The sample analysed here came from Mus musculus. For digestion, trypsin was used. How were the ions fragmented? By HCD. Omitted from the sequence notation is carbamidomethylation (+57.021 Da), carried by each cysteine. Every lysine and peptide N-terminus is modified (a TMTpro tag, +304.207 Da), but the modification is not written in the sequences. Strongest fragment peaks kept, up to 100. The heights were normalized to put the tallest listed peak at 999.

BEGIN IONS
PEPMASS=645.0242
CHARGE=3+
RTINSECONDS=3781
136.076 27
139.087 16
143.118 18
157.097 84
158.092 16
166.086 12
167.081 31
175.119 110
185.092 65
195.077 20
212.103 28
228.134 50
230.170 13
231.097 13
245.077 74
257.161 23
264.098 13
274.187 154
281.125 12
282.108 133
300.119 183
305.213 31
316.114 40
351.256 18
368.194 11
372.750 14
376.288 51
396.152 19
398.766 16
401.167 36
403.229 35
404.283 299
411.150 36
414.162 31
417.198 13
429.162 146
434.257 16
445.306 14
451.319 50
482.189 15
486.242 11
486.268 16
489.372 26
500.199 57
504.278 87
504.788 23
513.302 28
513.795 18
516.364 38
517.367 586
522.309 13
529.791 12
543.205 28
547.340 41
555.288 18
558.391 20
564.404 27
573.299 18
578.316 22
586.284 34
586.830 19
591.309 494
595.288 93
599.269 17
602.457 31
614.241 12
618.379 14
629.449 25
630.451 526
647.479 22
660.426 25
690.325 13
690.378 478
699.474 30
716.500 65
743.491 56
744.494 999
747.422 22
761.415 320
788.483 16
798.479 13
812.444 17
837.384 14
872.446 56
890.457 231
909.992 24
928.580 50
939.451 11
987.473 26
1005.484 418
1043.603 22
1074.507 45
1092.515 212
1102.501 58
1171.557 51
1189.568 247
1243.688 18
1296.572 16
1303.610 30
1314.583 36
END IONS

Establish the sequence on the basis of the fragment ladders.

Precursor: m/z 645.0242; charge: 3+; neutral mass: 1932.051 Da.

The y series is read from the C-terminus and starts from water plus a proton (19.018):
y1 175.119: +156.101 = R
y2 274.187: +99.068 = V
y3 403.229: +129.042 = E
y4 504.278: +101.049 = T
y5 591.309: +87.031 = S
y6 690.378: +99.069 = V
y7 761.415: +71.037 = A
y8 890.457: +129.042 = E
y9 1005.484: +115.027 = D
y10 1092.515: +87.031 = S
y11 1189.568: +97.053 = P
y12 1303.610: +114.042 = N
Beyond the last y ion, up to the whole peptide (MH+): 629.45 = a gap, left open

The b series goes from the N-terminus, and its starting value is a proton (1.007):
b1 404.283: +403.276 = V with the terminal +304.21
b2 517.367: +113.084 = L/I
b3 630.451: +113.084 = L/I
b4 744.494: +114.043 = N
b6 928.580: +184.086 = maybe P + S; order not shown
b7 1043.603: +115.023 = D
b9 1243.688: +200.085 = maybe A + E; order not shown

So the match is VLINPSDEAVSTEVR, and its mass works out to 1932.049 Da. The steps do not tell L from I, so the letters chosen there are not shown by the ladders.

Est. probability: 99%
Peak annotations: 157.097 internal PS-CO | 158.092 y1-NH3 | 167.081 internal PS-H2O | 175.119 y1 | 185.092 internal PS | 212.103 internal NP | 228.134 internal IN | 231.097 internal TE | 245.077 internal DE | 257.161 y2-NH3 | 274.187 y2 | 282.108 internal PSD-H2O | 300.119 internal PSD | 305.213 intact tag | 316.114 internal DEA | 376.288 a1 | 403.229 y3 | 404.283 b1 | 414.162 internal NPSD | 417.198 internal VSTE | 429.162 internal PSDE | 486.268 y4-H2O | 489.372 a2 | 500.199 internal PSDEA | 504.278 y4 | 517.367 b2 | 573.299 y5-H2O | 586.284 y11-H2O^2+ | 591.309 y5 | 595.288 y11^2+ | 599.269 internal PSDEAV | 602.457 a3 | 630.451 b3 | 690.378 y6 | 716.500 a4 | 744.494 b4 | 761.415 y7 | 872.446 y8-H2O | 890.457 y8 | 928.580 b6 | 987.473 y9-H2O | 1005.484 y9 | 1043.603 b7 | 1074.507 y10-H2O | 1092.515 y10 | 1171.557 y11-H2O | 1189.568 y11 | 1243.688 b9 | 1303.610 y12